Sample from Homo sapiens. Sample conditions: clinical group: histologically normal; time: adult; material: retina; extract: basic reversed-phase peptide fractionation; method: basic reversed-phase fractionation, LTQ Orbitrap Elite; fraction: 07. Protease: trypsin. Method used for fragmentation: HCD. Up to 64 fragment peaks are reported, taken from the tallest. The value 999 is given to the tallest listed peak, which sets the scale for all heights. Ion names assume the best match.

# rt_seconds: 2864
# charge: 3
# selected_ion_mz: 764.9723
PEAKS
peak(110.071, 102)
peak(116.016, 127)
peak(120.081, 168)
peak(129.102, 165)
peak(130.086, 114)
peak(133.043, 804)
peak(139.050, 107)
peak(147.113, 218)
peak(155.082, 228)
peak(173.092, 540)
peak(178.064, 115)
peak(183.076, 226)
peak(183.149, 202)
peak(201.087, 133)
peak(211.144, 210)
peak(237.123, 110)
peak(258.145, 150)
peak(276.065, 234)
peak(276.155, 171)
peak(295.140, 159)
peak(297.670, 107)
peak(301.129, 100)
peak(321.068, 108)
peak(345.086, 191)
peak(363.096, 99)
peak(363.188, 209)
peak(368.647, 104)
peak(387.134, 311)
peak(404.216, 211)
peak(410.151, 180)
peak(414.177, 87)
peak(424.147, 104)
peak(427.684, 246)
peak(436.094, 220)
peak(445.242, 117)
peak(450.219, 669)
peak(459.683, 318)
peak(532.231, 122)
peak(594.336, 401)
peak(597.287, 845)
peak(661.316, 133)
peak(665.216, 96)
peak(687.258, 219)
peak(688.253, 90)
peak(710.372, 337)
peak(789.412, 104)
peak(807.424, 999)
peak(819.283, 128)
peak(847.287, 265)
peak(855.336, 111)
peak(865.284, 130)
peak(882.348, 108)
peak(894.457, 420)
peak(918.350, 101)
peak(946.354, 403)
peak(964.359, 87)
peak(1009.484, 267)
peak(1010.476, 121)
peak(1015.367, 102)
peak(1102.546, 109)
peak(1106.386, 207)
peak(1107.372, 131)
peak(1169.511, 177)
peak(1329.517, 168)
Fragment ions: {"147.113": "y1", "276.155": "y2", "363.188": "y3", "450.219": "y4", "597.287": "y5", "710.372": "y6", "807.424": "y7", "404.216": "y7(2+)", "894.457": "y8", "1009.484": "y9", "1169.511": "y10", "201.087": "b2", "964.359": "b8", "129.102": "y1-H2O", "130.086": "y1-NH3", "258.145": "y2-H2O", "789.412": "y7-H2O", "183.076": "b2-H2O", "387.134": "b4-H2O", "687.258": "b6-H2O", "847.287": "b7-H2O", "424.147": "b7-H2O(2+)", "946.354": "b8-H2O", "1106.386": "b9-H2O", "173.092": "a2", "183.149": "internal PL-CO", "211.144": "internal PL", "276.065": "internal C[+57.0215]D", "301.129": "internal YH", "321.068": "internal C[+57.0215]C[+57.0215]", "345.086": "internal C[+57.0215]DS-H2O", "363.096": "internal C[+57.0215]DS", "436.094": "internal C[+57.0215]C[+57.0215]D", "445.242": "internal SPLF", "661.316": "internal PLFSSE", "110.071": "immonium H", "120.081": "immonium F", "133.043": "immonium C(cam)"}
Interpretation: EAGM[+15.9949]YHC[+57.0215]VC[+57.0215]C[+57.0215]DSPLFSSEK
Assignment confidence: 99%
Monoisotopic mass: 2291.8956 Da; Error: -0.2 ppm; Share of listed intensity explained: 73%; Backbone bonds with an ion: 12 of 18; Protein match: Methionine-R-sulfoxide reductase B2, mitochondrial (MSRB2, Q9Y3D2); Position in protein: 84-102; Taxon: Homo sapiens